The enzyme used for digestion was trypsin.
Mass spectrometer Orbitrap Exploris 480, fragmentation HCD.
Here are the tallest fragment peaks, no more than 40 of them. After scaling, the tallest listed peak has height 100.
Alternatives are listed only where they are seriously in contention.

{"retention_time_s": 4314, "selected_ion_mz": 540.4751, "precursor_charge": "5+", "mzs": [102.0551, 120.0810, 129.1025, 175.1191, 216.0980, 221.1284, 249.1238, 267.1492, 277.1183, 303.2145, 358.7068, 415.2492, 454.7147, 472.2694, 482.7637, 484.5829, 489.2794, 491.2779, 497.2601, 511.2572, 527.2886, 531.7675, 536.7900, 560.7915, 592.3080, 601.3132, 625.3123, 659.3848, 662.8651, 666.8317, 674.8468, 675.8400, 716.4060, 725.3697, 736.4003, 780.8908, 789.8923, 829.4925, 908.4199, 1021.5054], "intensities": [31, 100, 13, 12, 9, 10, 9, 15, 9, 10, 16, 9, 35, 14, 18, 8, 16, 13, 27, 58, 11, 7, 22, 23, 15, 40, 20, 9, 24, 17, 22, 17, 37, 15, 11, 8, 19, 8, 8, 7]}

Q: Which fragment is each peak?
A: 175.1191 = y1+ +R; 303.2145 = y2+ +K; 489.2794 = y4+ +GE; 659.3848 = y6+ +GI; 716.4060 = y7+ +G; 358.7068 = y7++; 829.4925 = y8+ +L; 415.2492 = y8++; 472.2694 = y9++ +N; 536.7900 = y10++ +E; 601.3132 = y11++ +E; 674.8468 = y12++ +F; 725.3697 = y13++ +T; 789.8923 = y14++ +E; 216.0980 = b2+ +TN; 221.1284 = b4++ +KP; 908.4199 = b8+; 454.7147 = b8++; 1021.5054 = b9+ +I; 511.2572 = b9++; 560.7915 = b10++ +V; 625.3123 = b11++ +E; 675.8400 = b12++ +T; 592.3080 = y11-H2O++; 780.8908 = y14-H2O++; 666.8317 = b12-H2O++; 249.1238 = int TF; 277.1183 = int FE; 102.0551 = E immonium; 120.0810 = F immonium

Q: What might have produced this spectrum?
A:
1. TNKPHESNIVETFEENLGGIGEKR (confident, 99%)